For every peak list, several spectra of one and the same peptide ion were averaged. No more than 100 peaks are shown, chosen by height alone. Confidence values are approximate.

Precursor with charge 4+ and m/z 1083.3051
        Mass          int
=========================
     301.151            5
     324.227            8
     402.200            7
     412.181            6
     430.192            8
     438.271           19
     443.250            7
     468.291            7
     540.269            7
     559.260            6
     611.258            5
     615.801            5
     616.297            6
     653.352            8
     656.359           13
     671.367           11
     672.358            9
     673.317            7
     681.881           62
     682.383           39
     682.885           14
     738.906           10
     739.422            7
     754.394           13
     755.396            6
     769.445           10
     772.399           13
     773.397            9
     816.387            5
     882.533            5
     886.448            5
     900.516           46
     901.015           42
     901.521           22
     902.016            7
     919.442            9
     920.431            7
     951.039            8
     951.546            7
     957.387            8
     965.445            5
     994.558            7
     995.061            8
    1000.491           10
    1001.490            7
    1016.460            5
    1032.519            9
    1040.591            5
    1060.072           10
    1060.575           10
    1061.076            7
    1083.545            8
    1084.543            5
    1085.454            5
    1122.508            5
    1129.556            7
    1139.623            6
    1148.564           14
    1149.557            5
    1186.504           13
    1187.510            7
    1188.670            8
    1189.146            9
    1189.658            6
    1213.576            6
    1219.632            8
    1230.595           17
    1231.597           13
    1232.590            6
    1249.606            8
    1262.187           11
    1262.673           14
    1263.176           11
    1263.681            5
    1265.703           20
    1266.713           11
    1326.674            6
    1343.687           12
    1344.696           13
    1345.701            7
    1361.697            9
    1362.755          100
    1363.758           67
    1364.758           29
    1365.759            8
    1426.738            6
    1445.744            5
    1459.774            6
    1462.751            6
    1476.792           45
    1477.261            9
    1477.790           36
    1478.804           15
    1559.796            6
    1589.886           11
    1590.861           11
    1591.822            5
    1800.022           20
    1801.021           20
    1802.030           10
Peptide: LTVEDLTGGN[Deamidated]FTITN[Deamidated]GGVFGSLM[Oxidation]STPIINPPQSAILGMHAIK (confidence 0.90)
Mods: deamidation on N10, deamidation on N15 and oxidation on M23 | Theoretical neutral mass: 4329.1913 Da | Explained intensity: 69% | Bonds covered: 18 of 41 | Organism: Escherichia coli
Interpreted peaks: internal-PII 324.23 | internal-PIIN 438.27 | b4+ 443.25 | y4+ 468.29 | b5-H2O+ 540.27 | b6-H2O+ 653.35 | y6+ 656.36 | b6+ 671.37 | y13++ 681.88 | y13++ 13C 682.38 | y13++ 13C2 682.89 | y14++ 738.91 | b7-H2O+ 754.39 | b7-H2O+ 13C 755.40 | y7+ 769.45 | b7+ 772.40 | b7+ 13C 773.40 | y8+ 882.53 | b9+ 886.45 | y17++ 900.52 | y17++ 13C 901.02 | y17++ 13C2 901.52 | y17++ 13C3 902.02 | y18++ 951.04 | y18++ 13C 951.55 | y19++ 994.56 | y19++ 13C 995.06 | y10+ 1040.59 | b11+ 1148.56 | b11+ 13C 1149.56 | b12+ 1249.61 | y12+ 1265.70 | y12+ 13C 1266.71 | b13-H2O+ 1344.70 | b13-H2O+ 13C 1345.70 | y13+ 1362.76 | y13+ 13C 1363.76 | y13+ 13C2 1364.76 | y13+ 13C3 1365.76 | b14-H2O+ 1445.74 | y14-NH3+ 1459.77 | y14+ 1476.79 | y14+ 13C 1477.79 | y14+ 13C2 1478.80 | y15+ 1589.89 | y31++ 1591.82 | y17+ 1800.02 | y17+ 13C 1801.02 | y17+ 13C2 1802.03

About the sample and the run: Biological source: Escherichia coli. Acquired with HCD fragmentation.